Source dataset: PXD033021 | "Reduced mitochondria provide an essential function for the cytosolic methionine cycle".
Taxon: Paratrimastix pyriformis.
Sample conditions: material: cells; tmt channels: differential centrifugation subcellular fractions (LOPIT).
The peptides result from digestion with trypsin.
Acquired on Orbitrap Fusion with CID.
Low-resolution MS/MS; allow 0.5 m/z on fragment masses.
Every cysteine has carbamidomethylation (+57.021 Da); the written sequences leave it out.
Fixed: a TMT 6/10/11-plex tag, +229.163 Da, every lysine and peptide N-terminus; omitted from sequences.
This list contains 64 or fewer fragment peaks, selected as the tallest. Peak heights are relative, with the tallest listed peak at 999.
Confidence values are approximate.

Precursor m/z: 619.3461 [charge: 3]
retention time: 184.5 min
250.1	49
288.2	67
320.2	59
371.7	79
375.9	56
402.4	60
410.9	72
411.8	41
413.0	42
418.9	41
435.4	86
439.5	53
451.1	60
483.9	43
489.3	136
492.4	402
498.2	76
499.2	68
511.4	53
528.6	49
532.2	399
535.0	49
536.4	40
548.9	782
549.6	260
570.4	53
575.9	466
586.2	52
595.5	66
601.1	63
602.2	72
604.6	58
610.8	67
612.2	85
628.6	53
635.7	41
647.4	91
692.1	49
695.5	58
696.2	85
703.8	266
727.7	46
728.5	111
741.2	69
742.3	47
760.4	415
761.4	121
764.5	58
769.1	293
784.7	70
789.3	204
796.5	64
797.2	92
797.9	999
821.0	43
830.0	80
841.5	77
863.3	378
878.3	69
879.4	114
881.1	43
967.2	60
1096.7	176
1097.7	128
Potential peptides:
- TAPLEQNIPVLMGML 90%
Mods: only the fixed ones
Formula: C80[13C]4H143N18[15N]O23S2
Error: +0.8 ppm
Intensity explained: 51%
Backbone bonds with an ion: 9 of 14
Species: Paratrimastix pyriformis
Precursor neutral mass: 1855.016 Da
Cleavage: one end was not made by the enzyme
Residues the ladder does not order: T1-A2, P3-L4, E5-Q6, P9-L11
Annotation: y3 at 320.2, y4 at 451.1, y7 at 760.4, b2 at 402.4, b4 at 612.2, b6 2+ at 435.4, b7 2+ at 492.4, b8 at 1096.7, b8 2+ at 548.9, b11 2+ at 703.8, b12 2+ at 769.1, b13 2+ at 797.9, b14 2+ at 863.3, y7 isotope at 761.4, b8 isotope at 1097.7